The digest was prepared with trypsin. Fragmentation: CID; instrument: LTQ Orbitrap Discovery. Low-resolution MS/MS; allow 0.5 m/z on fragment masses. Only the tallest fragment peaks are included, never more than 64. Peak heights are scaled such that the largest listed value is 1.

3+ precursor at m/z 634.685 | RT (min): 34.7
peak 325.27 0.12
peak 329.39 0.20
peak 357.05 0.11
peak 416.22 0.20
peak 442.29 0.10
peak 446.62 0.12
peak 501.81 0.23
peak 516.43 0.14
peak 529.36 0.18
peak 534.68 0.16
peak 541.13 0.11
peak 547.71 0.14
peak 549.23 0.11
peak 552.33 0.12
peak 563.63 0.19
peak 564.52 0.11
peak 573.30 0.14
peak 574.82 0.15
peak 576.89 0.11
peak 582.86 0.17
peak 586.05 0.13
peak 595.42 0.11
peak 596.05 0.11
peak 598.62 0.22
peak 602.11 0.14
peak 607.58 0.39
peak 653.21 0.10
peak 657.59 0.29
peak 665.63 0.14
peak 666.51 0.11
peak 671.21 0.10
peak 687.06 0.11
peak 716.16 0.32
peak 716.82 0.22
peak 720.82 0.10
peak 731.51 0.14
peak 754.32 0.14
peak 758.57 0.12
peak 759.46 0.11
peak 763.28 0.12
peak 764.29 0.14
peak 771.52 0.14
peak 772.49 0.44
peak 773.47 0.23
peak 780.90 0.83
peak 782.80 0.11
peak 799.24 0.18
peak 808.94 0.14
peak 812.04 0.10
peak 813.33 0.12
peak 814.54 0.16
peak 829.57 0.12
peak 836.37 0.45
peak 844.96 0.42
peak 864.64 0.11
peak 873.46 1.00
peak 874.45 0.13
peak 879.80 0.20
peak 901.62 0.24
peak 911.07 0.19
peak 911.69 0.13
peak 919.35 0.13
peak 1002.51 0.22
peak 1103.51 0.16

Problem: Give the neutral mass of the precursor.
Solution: Computed: 1901.033 Da. Method: (m/z − 1.00728) × 3.

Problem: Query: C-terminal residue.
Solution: R, arginine.

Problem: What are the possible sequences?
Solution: (cam)-VGKETVQTTEDQILKR
ID confidence: 85%

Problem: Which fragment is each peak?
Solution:
416.22	y3
529.36	y4
552.33	y9^2
671.21	b6
716.16	y12^2
772.49	y6
773.47	y6 iso1
780.90	y13^2
844.96	y14^2
864.64	b15^2 or y15-H2O^2
873.46	y15^2
901.62	y7
1002.51	y8
1103.51	y9

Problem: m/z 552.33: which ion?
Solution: m/z 552.33 is identified as y9^2, representing the last 9 residues (TTEDQILKR), charge 2+.

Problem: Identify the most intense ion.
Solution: m/z 873.46, ion y15^2, the last 15 residues (GKETVQTTEDQILKR), charge 2+.